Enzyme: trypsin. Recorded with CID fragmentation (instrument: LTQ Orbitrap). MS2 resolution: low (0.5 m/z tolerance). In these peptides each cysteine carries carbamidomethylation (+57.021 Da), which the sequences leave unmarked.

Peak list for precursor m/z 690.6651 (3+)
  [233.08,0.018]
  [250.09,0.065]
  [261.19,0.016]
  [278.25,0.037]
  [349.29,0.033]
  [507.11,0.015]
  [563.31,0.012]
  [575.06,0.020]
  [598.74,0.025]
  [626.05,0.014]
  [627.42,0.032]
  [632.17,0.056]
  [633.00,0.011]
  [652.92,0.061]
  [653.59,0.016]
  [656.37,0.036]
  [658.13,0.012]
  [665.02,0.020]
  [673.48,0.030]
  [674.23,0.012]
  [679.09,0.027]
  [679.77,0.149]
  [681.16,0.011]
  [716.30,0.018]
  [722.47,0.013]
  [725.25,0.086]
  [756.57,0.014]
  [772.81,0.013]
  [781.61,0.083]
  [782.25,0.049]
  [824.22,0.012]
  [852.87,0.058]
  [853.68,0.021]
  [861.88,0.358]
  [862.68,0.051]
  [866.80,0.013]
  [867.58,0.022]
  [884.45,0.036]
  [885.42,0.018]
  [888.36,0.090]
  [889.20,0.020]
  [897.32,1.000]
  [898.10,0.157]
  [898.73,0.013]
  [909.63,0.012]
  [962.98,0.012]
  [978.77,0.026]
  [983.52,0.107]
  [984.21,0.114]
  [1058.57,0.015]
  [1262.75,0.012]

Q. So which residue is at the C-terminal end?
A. Lysine, K.

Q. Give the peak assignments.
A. 250.09 = a2 | 278.25 = b2 | 349.29 = b3 | 627.42 = y5 | 632.17 = y10(2+) | 652.92 = y16(3+) | 725.25 = y12(2+) | 781.61 = y13(2+) | 861.88 = y14(2+) | 867.58 = y7-NH3 | 884.45 = y7 | 885.42 = y7 isotope | 888.36 = y15-H2O(2+) or y15-NH3(2+) | 897.32 = y15(2+) | 978.77 = y16(2+) | 1058.57 = b9 | 1262.75 = y10

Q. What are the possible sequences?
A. NYACLADHLKQEFGFEK (0.99)

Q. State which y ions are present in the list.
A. y5, y7, y10, y12, y13, y14, y15 and y16.

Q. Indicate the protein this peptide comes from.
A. Phosphonate ABC transporter substrate-binding protein (CUJ84_Chr004944, A0A2K9ZAE7, Rhizobium leguminosarum), residues 43 to 59; it is shared, with other genes numbering 6.

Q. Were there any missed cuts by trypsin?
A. Yes; the enzyme missed 1, after K10.

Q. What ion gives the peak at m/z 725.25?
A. Ion y12(2+) is the peak at m/z 725.25: the last 12 residues (ADHLKQEFGFEK), charge 2+.